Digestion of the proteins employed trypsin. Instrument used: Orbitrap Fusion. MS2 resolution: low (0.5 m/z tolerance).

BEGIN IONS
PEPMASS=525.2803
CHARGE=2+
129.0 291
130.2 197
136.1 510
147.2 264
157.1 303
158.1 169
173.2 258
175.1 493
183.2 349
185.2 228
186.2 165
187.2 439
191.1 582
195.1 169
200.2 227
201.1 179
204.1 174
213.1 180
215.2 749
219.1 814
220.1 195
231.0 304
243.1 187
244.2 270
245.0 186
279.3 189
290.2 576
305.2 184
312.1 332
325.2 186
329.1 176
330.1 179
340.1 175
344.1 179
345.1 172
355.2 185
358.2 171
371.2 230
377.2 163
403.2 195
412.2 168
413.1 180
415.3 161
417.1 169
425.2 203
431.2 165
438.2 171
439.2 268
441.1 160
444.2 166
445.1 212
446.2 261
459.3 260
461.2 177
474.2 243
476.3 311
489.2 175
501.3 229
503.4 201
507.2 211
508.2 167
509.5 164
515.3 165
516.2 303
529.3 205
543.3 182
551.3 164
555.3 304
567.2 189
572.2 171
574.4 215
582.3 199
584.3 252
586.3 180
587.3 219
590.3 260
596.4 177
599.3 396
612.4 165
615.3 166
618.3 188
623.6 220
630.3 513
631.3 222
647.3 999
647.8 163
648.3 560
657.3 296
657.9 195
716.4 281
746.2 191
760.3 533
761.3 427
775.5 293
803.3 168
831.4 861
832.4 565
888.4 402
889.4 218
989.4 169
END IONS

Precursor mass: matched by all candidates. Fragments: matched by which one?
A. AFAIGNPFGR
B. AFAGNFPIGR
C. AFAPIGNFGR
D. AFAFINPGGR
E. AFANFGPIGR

Choice A (AFAIGNPFGR). Matched b and y fragment ions: 10 for A, 7 for B, 5 for C, 6 for D and 7 for E.

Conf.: almost certain
Ion assignments:
- 157.1: y1-H2O+
- 175.1: y1+
- 191.1: a2+
- 219.1: b2+
- 290.2: b3+
- 403.2: b4+
- 459.3: y4-NH3+
- 476.3: y4+
- 516.2: p-H2O++
- 574.4: b6+
- 590.3: y5+
- 647.3: y6+
- 760.3: y7+
- 831.4: y8+
- 832.4: y8+ isotope